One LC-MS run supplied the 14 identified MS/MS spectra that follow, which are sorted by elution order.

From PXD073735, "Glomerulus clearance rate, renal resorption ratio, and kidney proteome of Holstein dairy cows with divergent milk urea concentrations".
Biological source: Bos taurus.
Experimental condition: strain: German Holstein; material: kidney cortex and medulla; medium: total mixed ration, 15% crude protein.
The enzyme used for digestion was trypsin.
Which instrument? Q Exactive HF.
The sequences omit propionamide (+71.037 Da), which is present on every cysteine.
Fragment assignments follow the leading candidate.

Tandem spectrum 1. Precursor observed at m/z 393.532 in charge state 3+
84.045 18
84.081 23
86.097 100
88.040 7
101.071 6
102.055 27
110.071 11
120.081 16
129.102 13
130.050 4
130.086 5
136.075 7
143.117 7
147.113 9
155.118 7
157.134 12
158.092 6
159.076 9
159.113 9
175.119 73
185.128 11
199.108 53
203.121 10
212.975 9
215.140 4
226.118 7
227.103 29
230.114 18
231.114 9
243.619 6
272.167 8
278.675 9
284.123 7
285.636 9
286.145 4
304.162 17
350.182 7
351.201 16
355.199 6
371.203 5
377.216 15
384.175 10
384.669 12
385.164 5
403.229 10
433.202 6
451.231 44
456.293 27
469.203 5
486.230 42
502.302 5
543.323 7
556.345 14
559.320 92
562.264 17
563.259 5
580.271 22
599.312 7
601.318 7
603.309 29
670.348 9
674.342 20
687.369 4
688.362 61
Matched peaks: y(1) +R = 175.119 | y(2) +E = 304.162 | y(3) +F = 451.231 | y(3)^2 = 226.118 | y(4) +E = 580.271 | b(3) +KNQ = 371.203 | b(4) +D = 486.230 | b(4)^2 = 243.619 | b(5) +L = 599.312 | y(1)-17 = 158.092 | y(4)-18 = 562.264 | b(4)-17 = 469.203 | Imm-E-18 = 84.045 | Imm-K-17 = 84.081 | Imm-L/I = 86.097 | Imm-D = 88.040 | Imm-Q = 101.071 | Imm-E = 102.055 | Imm-F = 120.081
Top candidate: KNQDLEFER
Assignment confidence: almost certain, 99%
Calculated monoisotopic mass: 1177.5728 Da | Explained intensity: 41% | Bond coverage: 6 of 8

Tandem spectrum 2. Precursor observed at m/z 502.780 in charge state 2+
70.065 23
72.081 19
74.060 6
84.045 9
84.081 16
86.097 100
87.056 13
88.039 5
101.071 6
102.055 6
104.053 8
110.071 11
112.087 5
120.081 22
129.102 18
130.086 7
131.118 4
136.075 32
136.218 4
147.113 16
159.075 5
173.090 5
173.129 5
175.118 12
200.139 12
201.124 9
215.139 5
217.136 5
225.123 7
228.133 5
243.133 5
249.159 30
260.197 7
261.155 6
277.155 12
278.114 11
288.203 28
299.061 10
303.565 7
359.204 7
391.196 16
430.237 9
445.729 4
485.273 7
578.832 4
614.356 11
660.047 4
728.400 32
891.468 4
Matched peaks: y(1) +R = 175.118 | y(3) +PS = 359.204 | y(4) +A = 430.237 | y(6) +IA = 614.356 | y(7) +N = 728.400 | y(8) +Y = 891.468 | b(2) +LY = 277.155 | b(3) +N = 391.196 | a(2) = 249.159 | NI-28 internal = 200.139 | NI internal = 228.133 | YN internal = 278.114 | Imm-P = 70.065 | Imm-L/I = 86.097 | Imm-N = 87.056 | Imm-R-17 = 112.087 | Imm-Y = 136.075
Top candidate: LYNIAAPSR
Assignment confidence: almost certain, 99%
Calculated monoisotopic mass: 1003.5451 Da | Explained intensity: 55% | Bond coverage: 6 of 8

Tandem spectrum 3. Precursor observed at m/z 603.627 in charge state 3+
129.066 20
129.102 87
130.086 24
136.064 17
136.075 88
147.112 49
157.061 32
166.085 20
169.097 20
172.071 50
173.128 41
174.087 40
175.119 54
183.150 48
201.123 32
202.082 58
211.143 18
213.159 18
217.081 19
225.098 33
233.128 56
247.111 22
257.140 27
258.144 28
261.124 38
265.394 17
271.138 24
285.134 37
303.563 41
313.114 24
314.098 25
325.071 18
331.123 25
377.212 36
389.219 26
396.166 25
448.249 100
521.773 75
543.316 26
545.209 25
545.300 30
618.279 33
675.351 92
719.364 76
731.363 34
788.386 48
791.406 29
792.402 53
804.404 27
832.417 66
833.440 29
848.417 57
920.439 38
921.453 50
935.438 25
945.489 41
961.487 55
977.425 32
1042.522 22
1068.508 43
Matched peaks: y(1) +R = 175.119 | y(3) +TT = 377.212 | y(4) +A = 448.249 | y(7) +DGV = 719.364 | y(9) +EI = 961.487 | y(10)^2 +K = 545.300 | y(12)^2 +PY = 675.351 | y(14)^2 +EE = 804.404 | b(2) +NS = 202.082 | b(3) +E = 331.123 | b(8) = 977.425 | y(13)-17^2 = 731.363 | b(3)-18 = 313.114 | b(3)-17 = 314.098 | a(2) = 174.087 | PYK internal = 389.219 | Imm-Y = 136.075
Top candidate: NSEEPYKEIDGVATTR
Assignment confidence: almost certain, 99%
Calculated monoisotopic mass: 1807.8588 Da | Explained intensity: 35% | Bond coverage: 10 of 15

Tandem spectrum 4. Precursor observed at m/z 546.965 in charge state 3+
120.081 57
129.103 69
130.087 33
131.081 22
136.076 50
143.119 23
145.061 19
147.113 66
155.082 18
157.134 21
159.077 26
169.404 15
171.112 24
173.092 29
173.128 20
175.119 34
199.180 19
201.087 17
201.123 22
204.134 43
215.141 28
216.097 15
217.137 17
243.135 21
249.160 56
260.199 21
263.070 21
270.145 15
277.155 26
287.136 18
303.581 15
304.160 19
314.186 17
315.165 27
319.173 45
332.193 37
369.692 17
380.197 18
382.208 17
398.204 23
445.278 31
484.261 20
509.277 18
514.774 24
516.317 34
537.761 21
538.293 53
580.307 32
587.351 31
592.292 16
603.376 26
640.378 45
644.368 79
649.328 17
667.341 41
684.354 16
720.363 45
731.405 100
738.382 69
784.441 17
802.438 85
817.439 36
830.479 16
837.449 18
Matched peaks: y(1) +K = 147.113 | y(2) +G = 204.134 | y(3) +Q = 332.193 | y(4) +L = 445.278 | y(5) +A = 516.317 | y(6) +A = 587.351 | y(7) +G = 644.368 | y(8) +S = 731.405 | y(9) +A = 802.438 | b(2) +TG = 159.077 | b(5) +PAA = 398.204 | b(8) +PTA = 667.341 | b(9) +A = 738.382 | b(10) +V = 837.449 | y(1)-18 = 129.103 | y(1)-17 = 130.087 | y(3)-17 = 315.165 | y(9)-18 = 784.441 | b(5)-18 = 380.197 | b(8)-18 = 649.328 | b(9)-18 = 720.363 | a(2) = 131.081 | AV-28 internal = 143.119 | SG internal = 145.061 | GP internal = 155.082 | AV internal = 171.112 | TA internal = 173.092 | ASG internal = 216.097 | APT internal = 270.145 | ASGA internal = 287.136 | PAAPTA internal = 509.277
Top candidate: TGPAAPTAAVASGAALQGK
Assignment confidence: almost certain, 99%
Calculated monoisotopic mass: 1637.8737 Da | Explained intensity: 56% | Bond coverage: 13 of 18

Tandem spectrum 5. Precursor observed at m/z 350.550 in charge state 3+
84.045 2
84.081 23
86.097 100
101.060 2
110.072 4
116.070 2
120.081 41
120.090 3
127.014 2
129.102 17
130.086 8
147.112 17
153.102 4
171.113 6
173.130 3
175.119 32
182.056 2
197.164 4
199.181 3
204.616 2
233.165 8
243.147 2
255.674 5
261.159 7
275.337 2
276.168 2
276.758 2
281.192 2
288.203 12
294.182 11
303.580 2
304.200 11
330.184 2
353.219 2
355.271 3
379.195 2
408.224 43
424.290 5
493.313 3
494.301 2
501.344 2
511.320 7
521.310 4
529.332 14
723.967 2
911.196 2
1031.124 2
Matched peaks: y(1) +K = 147.112 | y(2) +F = 294.182 | y(4) +GG = 408.224 | y(4)^2 = 204.616 | y(5) +L = 521.310 | y(5)^2 = 261.159 | b(3) +KLL = 355.271 | b(5) +SS = 529.332 | y(1)-18 = 129.102 | y(1)-17 = 130.086 | b(4)-18 = 424.290 | b(5)-18 = 511.320 | a(5) = 501.344 | LG internal = 171.113 | Imm-K-17 = 84.081 | Imm-L/I = 86.097 | Imm-F = 120.081
Top candidate: KLLSSLGGFK
Assignment confidence: almost certain, 99%
Calculated monoisotopic mass: 1048.6281 Da | Explained intensity: 71% | Bond coverage: 5 of 9

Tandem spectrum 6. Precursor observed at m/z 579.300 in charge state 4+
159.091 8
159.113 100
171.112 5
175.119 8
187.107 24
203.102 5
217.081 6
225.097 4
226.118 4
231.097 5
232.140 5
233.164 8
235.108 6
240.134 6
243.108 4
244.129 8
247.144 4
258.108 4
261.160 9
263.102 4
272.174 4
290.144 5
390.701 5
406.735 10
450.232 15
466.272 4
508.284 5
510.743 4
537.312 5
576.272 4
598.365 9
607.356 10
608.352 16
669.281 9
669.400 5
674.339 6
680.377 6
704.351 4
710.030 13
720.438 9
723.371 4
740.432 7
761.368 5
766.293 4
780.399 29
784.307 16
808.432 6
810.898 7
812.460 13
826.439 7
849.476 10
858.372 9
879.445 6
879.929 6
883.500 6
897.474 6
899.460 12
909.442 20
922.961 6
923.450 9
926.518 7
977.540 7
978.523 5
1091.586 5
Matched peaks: y(3) +YRK = 466.272 | y(4) +A = 537.312 | y(5) +A = 608.352 | y(6) +D = 723.371 | y(7) +G = 780.399 | y(7)^2 = 390.701 | y(8) +E = 909.442 | y(10)^2 +NQ = 576.272 | y(13)^2 +LEQ = 761.368 | y(14)^2 +V = 810.898 | y(15)^2 +H = 879.445 | y(16)^2 +S = 922.961 | y(19)^3 +GLI = 710.030 | b(2) +SV = 187.107 | b(3) +G = 244.129 | y(9)-17^2 = 510.743 | b(3)-18 = 226.118 | a(2) = 159.113 | GL internal = 171.112 | SH internal = 225.097 | AY internal = 235.108 | QN internal = 243.108 | EQ internal = 258.108
Top candidate: SVGLISHVLEQNQEGDAAYRK
Assignment confidence: almost certain, 99%
Calculated monoisotopic mass: 2313.1713 Da | Explained intensity: 49% | Bond coverage: 13 of 20

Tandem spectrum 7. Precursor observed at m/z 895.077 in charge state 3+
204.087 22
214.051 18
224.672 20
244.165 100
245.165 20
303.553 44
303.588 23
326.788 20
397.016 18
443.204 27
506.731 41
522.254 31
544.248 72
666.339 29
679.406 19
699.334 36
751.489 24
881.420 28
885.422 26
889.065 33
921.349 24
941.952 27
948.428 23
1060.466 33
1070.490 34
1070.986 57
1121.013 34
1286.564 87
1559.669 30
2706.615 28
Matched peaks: y(2) +PK = 244.165 | y(9) = 1060.466 | y(11) +PE = 1286.564 | y(17)^2 = 948.428 | y(19)^2 +PF = 1070.490 | y(20)^2 +T = 1121.013 | b(4) = 443.204 | b(5) +T = 544.248 | b(9)^2 = 506.731 | b(13)^2 = 699.334 | p-18^3 = 889.065 | y(19)^2 isotope = 1070.986
Top candidate: ASFHTPFSHLGQSPEGCSSYTFPK
Assignment confidence: highly likely, 90%
Calculated monoisotopic mass: 2682.2173 Da | Explained intensity: 56% | Bond coverage: 7 of 23

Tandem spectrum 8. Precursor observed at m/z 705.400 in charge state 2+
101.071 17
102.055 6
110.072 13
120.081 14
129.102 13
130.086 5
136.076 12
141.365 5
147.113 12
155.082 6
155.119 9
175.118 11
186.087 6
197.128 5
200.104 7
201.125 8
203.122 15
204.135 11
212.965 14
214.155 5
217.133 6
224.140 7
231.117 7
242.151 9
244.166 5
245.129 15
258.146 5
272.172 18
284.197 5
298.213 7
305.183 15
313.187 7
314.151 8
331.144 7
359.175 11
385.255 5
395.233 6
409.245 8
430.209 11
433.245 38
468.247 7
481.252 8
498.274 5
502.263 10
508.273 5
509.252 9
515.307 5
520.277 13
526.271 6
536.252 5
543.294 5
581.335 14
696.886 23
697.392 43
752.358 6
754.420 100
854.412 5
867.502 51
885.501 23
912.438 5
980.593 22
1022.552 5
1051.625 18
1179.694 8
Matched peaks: y(1) +R = 175.118 | y(2) +P = 272.172 | y(3) +L = 385.255 | y(6) +PQS = 697.392 | y(7) +G = 754.420 | y(8) +L = 867.502 | y(9) +L = 980.593 | y(10) +A = 1051.625 | y(11) +Q = 1179.694 | b(2) +VM = 231.117 | b(3) +Q = 359.175 | b(4) +A = 430.209 | b(5) +L = 543.294 | y(11)-18^2 = 581.335 | b(5)-17 = 526.271 | a(2) = 203.122 | p-17^2 = 696.886 | GP internal = 155.082 | QA internal = 200.104 | SL internal = 201.125 | LLG internal = 284.197 | ALL internal = 298.213 | QAL internal = 313.187 | MQA internal = 331.144 | Imm-Q = 101.071
Top candidate: VMQALLGPQSLPR
Assignment confidence: almost certain, 99%
Calculated monoisotopic mass: 1408.7861 Da | Explained intensity: 55% | Bond coverage: 9 of 12

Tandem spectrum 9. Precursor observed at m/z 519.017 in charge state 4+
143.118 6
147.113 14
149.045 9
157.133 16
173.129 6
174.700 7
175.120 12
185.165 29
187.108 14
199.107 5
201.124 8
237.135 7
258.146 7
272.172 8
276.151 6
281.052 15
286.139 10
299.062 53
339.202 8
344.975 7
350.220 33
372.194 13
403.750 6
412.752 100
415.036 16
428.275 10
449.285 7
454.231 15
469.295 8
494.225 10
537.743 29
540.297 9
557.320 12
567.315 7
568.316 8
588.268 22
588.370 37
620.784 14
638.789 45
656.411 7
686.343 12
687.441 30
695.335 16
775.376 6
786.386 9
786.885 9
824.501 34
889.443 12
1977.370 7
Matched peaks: y(1) +R = 175.120 | y(3) +PR = 428.275 | y(4) +E = 557.320 | y(6)^2 +AD = 372.194 | y(8)^2 +ED = 494.225 | y(9)^2 +S = 537.743 | y(10)^2 +T = 588.268 | y(11)^2 +T = 638.789 | y(12)^2 +L = 695.335 | y(4)-17 = 540.297 | y(14)-18^2 = 786.386 | y(14)-17^2 = 786.885 | a(2) = 187.108 | DGL internal = 286.139
Top candidate: VDGLVSLLTTSEDADEPRR
Assignment confidence: almost certain, 99%
Calculated monoisotopic mass: 2072.0386 Da | Explained intensity: 28% | Bond coverage: 9 of 18

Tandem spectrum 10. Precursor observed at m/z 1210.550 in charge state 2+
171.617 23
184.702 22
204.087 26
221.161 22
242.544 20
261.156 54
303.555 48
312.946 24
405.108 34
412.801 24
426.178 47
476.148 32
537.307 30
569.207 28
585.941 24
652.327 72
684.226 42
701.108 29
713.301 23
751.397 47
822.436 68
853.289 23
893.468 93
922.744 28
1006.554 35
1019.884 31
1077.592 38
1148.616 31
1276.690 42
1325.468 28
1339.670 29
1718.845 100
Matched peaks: y(2) +NK = 261.156 | y(4) +YI = 537.307 | y(5) +D = 652.327 | y(6) +V = 751.397 | y(7) +A = 822.436 | y(8) +A = 893.468 | y(9) +L = 1006.554 | y(10) +A = 1077.592 | y(11) +A = 1148.616 | y(12) +Q = 1276.690 | y(16) = 1718.845 | b(5)-18 = 569.207 | b(6)-18 = 684.226 | CDD internal = 405.108
Top candidate: EPACDDPDTEQAALAAVDYINK
Assignment confidence: almost certain, 99%
Calculated monoisotopic mass: 2419.0849 Da | Explained intensity: 59% | Bond coverage: 11 of 21

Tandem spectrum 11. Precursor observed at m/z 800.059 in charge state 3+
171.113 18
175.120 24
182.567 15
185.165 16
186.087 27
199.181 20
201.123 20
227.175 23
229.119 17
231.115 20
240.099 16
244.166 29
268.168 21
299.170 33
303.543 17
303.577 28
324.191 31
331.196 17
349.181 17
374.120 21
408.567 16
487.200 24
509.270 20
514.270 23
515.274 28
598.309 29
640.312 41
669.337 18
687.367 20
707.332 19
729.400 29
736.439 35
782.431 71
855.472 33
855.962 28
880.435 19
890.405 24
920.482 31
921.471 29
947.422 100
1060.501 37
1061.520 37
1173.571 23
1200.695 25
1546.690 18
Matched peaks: y(2) +PK = 244.166 | y(3) +S = 331.196 | y(8) = 890.405 | y(9) +G = 947.422 | y(10) +L = 1060.501 | y(11) +L = 1173.571 | y(14) +DEE = 1546.690 | b(3) +[Gln->pyro-Glu]-QVL = 324.191 | b(5) +GQ = 509.270 | b(6) +M = 640.312 | y(13)-18^2 = 707.332 | LGQ internal = 299.170 | DEE internal = 374.120 | IDEE internal = 487.200
Top candidate: [Gln->pyro-Glu]-QVLGQMVIDEELLGDGHSYSPK
Assignment confidence: highly likely, 90%
Calculated monoisotopic mass: 2397.1522 Da | Explained intensity: 36% | Bond coverage: 10 of 21

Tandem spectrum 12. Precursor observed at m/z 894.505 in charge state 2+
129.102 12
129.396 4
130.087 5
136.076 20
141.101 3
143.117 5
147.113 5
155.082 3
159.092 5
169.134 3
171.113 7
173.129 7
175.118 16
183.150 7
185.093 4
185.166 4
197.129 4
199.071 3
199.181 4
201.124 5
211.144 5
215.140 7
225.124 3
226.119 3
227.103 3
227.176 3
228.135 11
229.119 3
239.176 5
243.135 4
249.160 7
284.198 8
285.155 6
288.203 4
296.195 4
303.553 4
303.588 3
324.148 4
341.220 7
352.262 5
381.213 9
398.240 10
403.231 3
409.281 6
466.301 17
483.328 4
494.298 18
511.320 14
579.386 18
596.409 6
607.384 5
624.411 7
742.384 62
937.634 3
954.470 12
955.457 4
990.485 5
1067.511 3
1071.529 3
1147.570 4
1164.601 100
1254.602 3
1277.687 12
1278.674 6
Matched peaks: y(1) +R = 175.118 | y(3) +LD = 403.231 | y(6) +PQN = 742.384 | y(8) +PD = 954.470 | y(10) +PL = 1164.601 | y(11) +L = 1277.687 | b(2) +GL = 171.113 | b(3) +L = 284.198 | b(4) +N = 398.240 | b(5) +L = 511.320 | b(6) +L = 624.411 | y(10)-17 = 1147.570 | b(4)-17 = 381.213 | b(5)-17 = 494.298 | b(6)-17 = 607.384 | a(2) = 143.117 | a(5) = 483.328 | LP-28 internal = 183.150 | LL-28 internal = 199.181 | LD-28 internal = 201.124 | LP internal = 211.144 | PQ internal = 226.119 | LL internal = 227.176 | LN internal = 228.135 | LD internal = 229.119 | LLN internal = 341.220
Top candidate: GLLNLLPLPDPQNLDR
Assignment confidence: almost certain, 99%
Calculated monoisotopic mass: 1786.9941 Da | Explained intensity: 62% | Bond coverage: 9 of 15

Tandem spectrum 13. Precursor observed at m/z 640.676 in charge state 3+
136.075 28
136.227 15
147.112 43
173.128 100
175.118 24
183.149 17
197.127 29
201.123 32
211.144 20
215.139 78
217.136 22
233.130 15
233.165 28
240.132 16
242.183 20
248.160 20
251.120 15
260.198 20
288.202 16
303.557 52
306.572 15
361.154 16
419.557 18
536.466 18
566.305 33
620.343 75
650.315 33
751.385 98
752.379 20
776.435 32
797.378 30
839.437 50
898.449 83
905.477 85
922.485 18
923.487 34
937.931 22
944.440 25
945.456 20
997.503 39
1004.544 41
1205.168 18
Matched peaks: y(1) +K = 147.112 | y(2) +L = 260.198 | y(5) +CSV = 620.343 | y(6) +M = 751.385 | y(7) +F = 898.449 | y(8) +V = 997.503 | y(14)^2 = 839.437 | b(8) = 923.487 | b(5)-18 = 566.305 | b(7)-18 = 776.435 | b(8)-18 = 905.477 | b(9)-18 = 1004.544 | a(2) = 215.139 | PL-28 internal = 183.149 | PL internal = 211.144 | CSV internal = 361.154
Top candidate: ELNARPLEVFMCSVLK
Assignment confidence: highly likely, 90%
Calculated monoisotopic mass: 1919.0009 Da | Explained intensity: 53% | Bond coverage: 7 of 15

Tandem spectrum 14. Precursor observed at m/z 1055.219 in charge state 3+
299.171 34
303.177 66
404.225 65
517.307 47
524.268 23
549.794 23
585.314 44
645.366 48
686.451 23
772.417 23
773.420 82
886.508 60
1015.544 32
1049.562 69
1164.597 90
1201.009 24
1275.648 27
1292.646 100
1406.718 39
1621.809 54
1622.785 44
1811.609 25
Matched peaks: y(3) +GAR = 303.177 | y(4) +T = 404.225 | y(5) +L = 517.307 | y(6) +Q = 645.366 | y(7) +Q = 773.420 | y(8) +L = 886.508 | y(9) +Y = 1049.562 | y(10) +D = 1164.597 | y(11) +Q = 1292.646 | y(14) +SEI = 1621.809 | b(3) +QGL = 299.171 | b(9) = 1015.544 | b(5)-17 = 524.268
Top candidate: QGLLEFVDITAAGNISEIQDYLQQLTGAR
Assignment confidence: highly likely, 90%
Calculated monoisotopic mass: 3162.6197 Da | Explained intensity: 74% | Bond coverage: 12 of 28